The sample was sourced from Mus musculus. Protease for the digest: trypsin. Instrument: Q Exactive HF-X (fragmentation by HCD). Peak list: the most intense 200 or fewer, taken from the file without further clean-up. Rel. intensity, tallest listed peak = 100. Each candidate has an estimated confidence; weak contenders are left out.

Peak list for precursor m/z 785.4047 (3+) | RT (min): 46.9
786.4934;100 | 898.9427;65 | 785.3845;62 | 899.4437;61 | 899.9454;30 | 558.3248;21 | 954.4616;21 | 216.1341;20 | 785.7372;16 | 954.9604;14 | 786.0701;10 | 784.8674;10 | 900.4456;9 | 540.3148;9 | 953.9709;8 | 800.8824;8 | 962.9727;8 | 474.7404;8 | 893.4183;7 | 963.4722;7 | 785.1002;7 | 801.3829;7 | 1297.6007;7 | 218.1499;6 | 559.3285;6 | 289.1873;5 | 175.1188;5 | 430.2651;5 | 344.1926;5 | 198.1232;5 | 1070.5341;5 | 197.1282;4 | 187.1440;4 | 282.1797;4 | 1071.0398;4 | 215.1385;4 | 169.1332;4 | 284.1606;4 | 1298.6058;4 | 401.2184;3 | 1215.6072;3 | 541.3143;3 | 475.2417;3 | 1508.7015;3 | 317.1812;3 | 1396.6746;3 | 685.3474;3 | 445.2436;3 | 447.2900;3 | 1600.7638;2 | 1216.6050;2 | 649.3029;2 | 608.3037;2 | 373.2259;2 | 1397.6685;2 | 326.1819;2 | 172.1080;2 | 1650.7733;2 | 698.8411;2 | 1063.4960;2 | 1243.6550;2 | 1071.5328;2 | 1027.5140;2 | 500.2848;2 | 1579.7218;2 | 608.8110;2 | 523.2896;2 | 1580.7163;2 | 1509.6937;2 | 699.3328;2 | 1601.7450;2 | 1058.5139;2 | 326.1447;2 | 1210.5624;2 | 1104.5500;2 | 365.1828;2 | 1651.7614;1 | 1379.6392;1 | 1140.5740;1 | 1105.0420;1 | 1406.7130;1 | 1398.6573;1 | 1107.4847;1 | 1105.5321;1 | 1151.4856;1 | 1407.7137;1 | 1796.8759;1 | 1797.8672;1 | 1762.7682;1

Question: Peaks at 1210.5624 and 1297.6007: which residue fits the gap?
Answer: The distance between the peaks is 87.0383, which fits the residue mass of serine (S), 87.0320.

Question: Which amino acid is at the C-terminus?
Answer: K, that is, lysine.

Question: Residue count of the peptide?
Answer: Residue count: 22.

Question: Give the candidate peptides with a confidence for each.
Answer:
#1 LTSKQPVGFVSFDSRSEAEAAK, firm

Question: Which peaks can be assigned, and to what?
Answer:
898.9427  y17^2+
899.4437  y17^2+ iso1
899.9454  y17^2+ iso2
558.3248  b5
954.4616  y18-17^2+
216.1341  SK internal
954.9604  y18-17^2+ iso1
900.4456  y17^2+ iso3
540.3148  b5-18
953.9709  y18-18^2+
800.8824  y15^2+
962.9727  y18^2+
474.7404  y9^2+
963.4722  y18^2+ iso1
801.3829  y15^2+ iso1
1297.6007  y12
218.1499  y2
559.3285  b5 iso1
289.1873  y3
430.2651  b4
344.1926  SKQ internal
198.1232  SK-18 internal
1070.5341  y20^2+
197.1282  b2-18
187.1440  a2
1071.0398  y20^2+ iso1
215.1385  b2
284.1606  b3-18
1298.6058  y12 iso1
401.2184  PVGF internal
541.3143  b5-18 iso1
475.2417  y9^2+ iso1
317.1812  TSK internal
1396.6746  y13
1600.7638  y15
649.3029  y12^2+
1397.6685  y13 iso1
326.1819  SKQ-18 internal
698.8411  y13^2+
1063.4960  y10
1071.5328  y20^2+ iso2
500.2848  PVGFV internal
1210.5624  y11
1104.5500  b21^2+
1379.6392  y13-17
1105.0420  b21^2+ iso1
1796.8759  y17
1797.8672  y17 iso1

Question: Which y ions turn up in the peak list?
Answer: y2, y3, y9, y10, y11, y12, y13, y15, y17, y18 and y20.

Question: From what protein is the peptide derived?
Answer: RNA-binding protein with multiple splicing (Rbpms, Q9WVB0), residues 57 to 78.

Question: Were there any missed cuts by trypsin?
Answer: Yes, 2; the enzyme did not cut after K4 and R15.

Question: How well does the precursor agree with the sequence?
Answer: The m/z should be 785.4044 in theory, so the error is +0.4 ppm.